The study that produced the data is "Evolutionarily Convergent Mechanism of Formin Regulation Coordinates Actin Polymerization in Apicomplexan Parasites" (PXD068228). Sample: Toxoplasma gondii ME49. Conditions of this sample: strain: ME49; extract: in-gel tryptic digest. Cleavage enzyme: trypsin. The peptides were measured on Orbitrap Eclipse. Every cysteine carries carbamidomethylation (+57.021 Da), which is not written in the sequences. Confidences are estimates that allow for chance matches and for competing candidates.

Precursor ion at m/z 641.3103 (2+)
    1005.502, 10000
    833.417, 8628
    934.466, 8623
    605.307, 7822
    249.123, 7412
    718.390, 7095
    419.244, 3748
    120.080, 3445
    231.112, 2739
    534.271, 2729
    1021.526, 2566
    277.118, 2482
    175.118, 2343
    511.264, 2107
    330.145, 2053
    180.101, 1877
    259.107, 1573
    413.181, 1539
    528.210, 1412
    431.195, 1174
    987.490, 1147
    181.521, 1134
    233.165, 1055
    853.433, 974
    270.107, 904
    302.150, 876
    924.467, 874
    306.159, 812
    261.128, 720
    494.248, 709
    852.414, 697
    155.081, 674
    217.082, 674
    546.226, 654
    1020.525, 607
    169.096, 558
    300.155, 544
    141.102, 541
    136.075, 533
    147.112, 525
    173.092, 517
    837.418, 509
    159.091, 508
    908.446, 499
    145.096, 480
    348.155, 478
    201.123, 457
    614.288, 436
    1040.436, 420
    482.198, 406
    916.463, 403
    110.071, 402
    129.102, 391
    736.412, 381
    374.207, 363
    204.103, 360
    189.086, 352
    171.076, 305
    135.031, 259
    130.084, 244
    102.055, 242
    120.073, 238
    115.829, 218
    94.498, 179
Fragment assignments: {"175.118": "y1 +R", "306.159": "y2 +M", "419.244": "y3 +L", "534.271": "y4 +D", "605.307": "y5 +A", "718.390": "y6 +L", "833.417": "y7 +D", "934.466": "y8 +T", "1005.502": "y9 +A", "277.118": "b2 +EF", "348.155": "b3 +A", "916.463": "y8-H2O", "987.490": "y9-H2O", "494.248": "y9-H2O^2+", "259.107": "b2-H2O", "330.145": "b3-H2O", "431.195": "b4-H2O", "102.055": "a1", "249.123": "a2", "145.096": "int AT-CO", "155.081": "int AT-H2O", "173.092": "int AT", "189.086": "int TD-CO", "217.082": "int TD", "300.155": "int DLA", "120.080": "immonium F"}
Assignment: EFATDLADLMR (99%)
PTMs: none
Molecular formula: C55H88N14O19S
Calculated mass: 1280.6071 Da
Precursor mass error: -0.8 ppm
Intensity explained: 72%
Cleavages seen: 9 of 10
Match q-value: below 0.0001
Observed mass: 1280.606 Da